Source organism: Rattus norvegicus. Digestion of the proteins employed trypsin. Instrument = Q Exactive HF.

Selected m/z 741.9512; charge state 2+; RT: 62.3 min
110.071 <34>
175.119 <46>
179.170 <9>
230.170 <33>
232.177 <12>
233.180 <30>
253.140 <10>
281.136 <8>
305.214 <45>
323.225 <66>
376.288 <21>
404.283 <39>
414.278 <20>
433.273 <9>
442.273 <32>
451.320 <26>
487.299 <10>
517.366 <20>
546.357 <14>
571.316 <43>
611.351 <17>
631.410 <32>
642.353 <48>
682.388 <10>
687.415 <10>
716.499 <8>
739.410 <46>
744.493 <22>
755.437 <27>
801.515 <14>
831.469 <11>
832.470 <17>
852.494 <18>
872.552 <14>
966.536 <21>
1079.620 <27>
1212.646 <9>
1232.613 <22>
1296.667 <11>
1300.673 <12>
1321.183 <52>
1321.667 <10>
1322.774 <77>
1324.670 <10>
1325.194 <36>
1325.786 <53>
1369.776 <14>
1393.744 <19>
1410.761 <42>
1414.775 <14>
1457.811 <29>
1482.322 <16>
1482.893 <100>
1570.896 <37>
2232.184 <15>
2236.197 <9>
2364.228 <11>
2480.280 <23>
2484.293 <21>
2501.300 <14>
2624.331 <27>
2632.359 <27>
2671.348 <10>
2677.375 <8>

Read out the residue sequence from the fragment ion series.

Neutral mass 1481.888 Da (precursor m/z 741.9512, 2+).

y series from the C-terminal end, starting value H2O + H+ (19.018):
y1 451.320: +432.302 = K(+304.21)
y2 611.351: +160.031 = C(+57.02)
y3 682.388: +71.037 = A
y4 739.410: +57.022 = G
y5 852.494: +113.084 = L/I
y6 966.536: +114.042 = N
y7 1079.620: +113.084 = L/I
Step from the last y ion to MH+: 403.28 = V with the terminal +304.21

b ladder, read from the N-terminal end, beginning with a proton (1.007):
b1 404.283: +403.276 = V with the terminal +304.21
b2 517.366: +113.083 = L/I
b3 631.410: +114.044 = N
b4 744.493: +113.083 = L/I
b5 801.515: +57.022 = G
b6 872.552: +71.037 = A
Delta (MH+ - H2O - last b): 592.33 = possibly C(+57.02) + K(+304.21) (order not shown)

Match = [TMTpro]-VLNIGAC[Carbamidomethyl]K[TMTpro], mass (calc.) = 1481.889 Da. The ladders do not distinguish L from I.

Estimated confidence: 99%
Explained peaks: 451.32 [y1], 611.35 [y2], 682.39 [y3], 739.41 [y4], 852.49 [y5], 966.54 [y6], 1079.62 [y7], 404.28 [b1], 517.37 [b2], 631.41 [b3], 744.49 [b4], 801.52 [b5], 872.55 [b6], 376.29 [a1], 716.50 [a4], 1482.89 [precursor], 305.21 [intact tag]